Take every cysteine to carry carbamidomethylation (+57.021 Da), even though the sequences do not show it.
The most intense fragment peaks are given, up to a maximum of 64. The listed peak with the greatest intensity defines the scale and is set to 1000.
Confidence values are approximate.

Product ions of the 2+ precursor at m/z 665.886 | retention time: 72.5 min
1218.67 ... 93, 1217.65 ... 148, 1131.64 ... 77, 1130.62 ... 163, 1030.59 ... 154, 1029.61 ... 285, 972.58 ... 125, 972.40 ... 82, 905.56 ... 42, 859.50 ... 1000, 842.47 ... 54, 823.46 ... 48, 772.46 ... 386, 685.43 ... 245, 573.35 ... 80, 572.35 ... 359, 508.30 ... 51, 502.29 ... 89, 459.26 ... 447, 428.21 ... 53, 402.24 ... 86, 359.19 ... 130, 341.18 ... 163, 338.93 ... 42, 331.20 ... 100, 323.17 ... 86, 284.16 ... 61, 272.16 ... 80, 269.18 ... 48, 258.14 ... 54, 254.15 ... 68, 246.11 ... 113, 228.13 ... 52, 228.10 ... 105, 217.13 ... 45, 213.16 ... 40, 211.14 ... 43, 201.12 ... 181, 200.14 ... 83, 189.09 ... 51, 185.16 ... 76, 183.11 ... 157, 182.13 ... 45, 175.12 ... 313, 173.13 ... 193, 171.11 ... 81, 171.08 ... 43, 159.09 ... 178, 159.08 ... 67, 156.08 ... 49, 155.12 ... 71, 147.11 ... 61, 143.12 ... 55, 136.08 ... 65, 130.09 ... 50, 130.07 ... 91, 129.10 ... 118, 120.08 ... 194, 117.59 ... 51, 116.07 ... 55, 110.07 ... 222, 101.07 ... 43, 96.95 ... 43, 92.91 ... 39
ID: ISTGLSSLLGQVR
Chance of being right: 0.99
Formula: C57H103N17O19
Calculated mass: 1329.7616 Da
Explained intensity: 65%
Backbone bonds with an ion: 10 of 12
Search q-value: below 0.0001
Source protein: Putative Helicase (C-terminal) (NITMOv2_2415, A0A0K2GCZ6)
Position in protein: 515-527
Protein's organism: Nitrospira moscoviensis
Order not shown by the fragments: I1-S2, Q11-V12
Assignments:
- y1 +R, 175.12
- y3 +QV, 402.24
- y4 +G, 459.26
- y5 +L, 572.35
- y6 +L, 685.43
- y7 +S, 772.46
- y8 +S, 859.50
- y9 +L, 972.58
- y10 +G, 1029.61
- b2 +IS, 201.12
- b4 +TG, 359.19
- y8-17, 842.47
- b2-18, 183.11
- b3-18, 284.16
- b4-18, 341.18
- a2, 173.13
- a4, 331.20
- int(GL-28), 143.12
- int(TG), 159.08
- int(ST-18), 171.08
- int(GL), 171.11
- int(ST), 189.09
- int(QV-28), 200.14
- int(STG-18), 228.10
- int(QV), 228.13
- int(STG), 246.11
- int(TGL-18), 254.15
- int(GLS), 258.14
- int(TGL), 272.16
- immonium Q, 101.07

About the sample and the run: The sample originates from Nitrospira moscoviensis. Soluble proteins: bead/sonication lysis, TCA precipitation, urea, DTT/IAM, trypsin, high pH RP fractionation (8 fractions). Membranes: French press, ultracentrifugation, DDM solubilisation, LysC/trypsin/chymotrypsin digests, Oasis HLB. Nano-LC DDA on Q Exactive Plus, duplicate injections. The sample: run type: fraction series; strain: M-1; genome: NZ_CP011801.1; material: cells; medium: NOB mineral salts medium with nitrite; setting: membrane bioreactor, steady state; extract: soluble protein fraction, high pH reversed-phase fractionated; fraction: high pH fraction 8. Digestion: trypsin.